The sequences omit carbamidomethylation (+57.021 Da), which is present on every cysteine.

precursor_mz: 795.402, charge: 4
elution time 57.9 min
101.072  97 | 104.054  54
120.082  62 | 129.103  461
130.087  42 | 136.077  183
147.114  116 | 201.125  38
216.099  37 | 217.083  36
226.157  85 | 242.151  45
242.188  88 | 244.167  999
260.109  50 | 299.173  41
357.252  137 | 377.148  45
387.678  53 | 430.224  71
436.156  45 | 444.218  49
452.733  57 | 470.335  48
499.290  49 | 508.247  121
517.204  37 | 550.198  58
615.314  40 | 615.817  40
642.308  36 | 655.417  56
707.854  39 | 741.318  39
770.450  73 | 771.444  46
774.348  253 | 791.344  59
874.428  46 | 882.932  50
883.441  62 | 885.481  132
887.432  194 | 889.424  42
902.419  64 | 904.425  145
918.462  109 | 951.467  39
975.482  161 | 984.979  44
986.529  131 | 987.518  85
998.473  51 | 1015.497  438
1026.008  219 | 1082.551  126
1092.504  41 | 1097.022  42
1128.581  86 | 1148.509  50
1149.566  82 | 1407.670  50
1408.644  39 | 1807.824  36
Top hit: LKAADCDLQITNAQTKEEYTDDNALIPK, 99%
Formula: C135H220N36O50S
Calculated monoisotopic mass: 3177.5500 Da
From protein: E3 ubiquitin-protein ligase RBBP6 (RBBP6, Q7Z6E9)
Residues: 39-66
Taxon: Homo sapiens
Stretches of unproven order: L1-K2, A3-D5, C6-D7, Q14-K16, E17-Y19, N23-A24
Fragment assignments:
ion	m/z
Imm-Q	101.07
y1-H2O	129.10
y1-NH3	130.09
Imm-Y	136.08
y1	147.11
TN internal	216.10
TD internal	217.08
y2-H2O	226.16
LQ internal	242.15
b2	242.19
y2	244.17
NAL internal	299.17
y3	357.25
b7++	387.68
b8++	444.22
y4	470.34
b5	499.29
b9++	508.25
b11++	615.31
b11++ M+1	615.82
y6	655.42
b13++	707.85
y7	770.45
b7	774.35
y15-NH3++	874.43
y15++	882.93
y15++ M+1	883.44
y8	885.48
b8	887.43
y16++	918.46
y17++	975.48
y9	986.53
b9-NH3	998.47
b9	1015.50
y18++	1026.01
y19++	1082.55
b19++	1097.02
b10	1128.58
y12	1407.67

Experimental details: The sample originates from Homo sapiens. Conditions of this sample: extract: whole proteome; method: triplex SILAC (light/medium/heavy), basic reversed-phase fractionation, Q Exactive; silac mix: light DMSO, medium lenalidomide 1 uM, heavy lenalidomide 10 uM; fraction: 22. Digestion of the proteins employed trypsin. Fragmentation mode: HCD.